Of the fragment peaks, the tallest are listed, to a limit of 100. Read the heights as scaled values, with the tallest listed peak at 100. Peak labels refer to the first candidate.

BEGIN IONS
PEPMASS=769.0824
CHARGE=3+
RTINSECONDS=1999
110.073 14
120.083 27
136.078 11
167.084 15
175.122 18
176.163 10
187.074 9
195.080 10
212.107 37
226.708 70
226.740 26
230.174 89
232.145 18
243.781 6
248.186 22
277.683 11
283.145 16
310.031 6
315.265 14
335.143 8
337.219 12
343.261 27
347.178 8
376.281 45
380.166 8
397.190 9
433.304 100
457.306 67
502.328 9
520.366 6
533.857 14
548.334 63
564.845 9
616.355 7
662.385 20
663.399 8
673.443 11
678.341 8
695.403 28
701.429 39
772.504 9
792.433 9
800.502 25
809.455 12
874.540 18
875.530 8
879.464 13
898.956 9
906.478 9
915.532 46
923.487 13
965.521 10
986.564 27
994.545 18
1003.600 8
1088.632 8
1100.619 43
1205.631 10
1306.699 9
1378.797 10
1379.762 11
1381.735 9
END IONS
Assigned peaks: 376.281 -> y1, 433.304 -> y2, 548.334 -> y3, 695.403 -> y4, 809.455 -> y5, 923.487 -> y6, 994.545 -> y7, 1205.631 -> y9, 343.261 -> b1, 457.306 -> b2, 701.429 -> b4, 800.502 -> b5, 915.532 -> b6, 986.564 -> b7, 1100.619 -> b8, 792.433 -> y5-NH3, 906.478 -> y6-NH3, 315.265 -> a1, 673.443 -> a4, 772.504 -> a5, 187.074 -> internal-DA, 212.107 -> internal-NP, 283.145 -> internal-ANP, 397.190 -> internal-ANPN, 120.083 -> imm F, 230.174 -> tag ion
Hits:
1. [TMT6plex]-INPFVDANPNANNFN[Deamidated]GK[TMT6plex] [99%]
Mods: a TMT 6/10/11-plex tag on the N-terminus, deamidation on N15 and a TMT 6/10/11-plex tag on K17; Formula: C97[13C]8H159N25[15N]2O31; Monoisotopic mass: 2304.1904 Da; Share of listed intensity explained: 63%; Cleavages seen: 14 of 16; Observed mass: 2304.225 Da

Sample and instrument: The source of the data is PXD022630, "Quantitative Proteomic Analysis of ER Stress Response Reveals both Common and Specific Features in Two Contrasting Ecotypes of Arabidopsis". organism=Arabidopsis thaliana. Recorded for this sample: material: whole seedlings. Protease used: trypsin. Spectra from Q Exactive, fragmentation method HCD.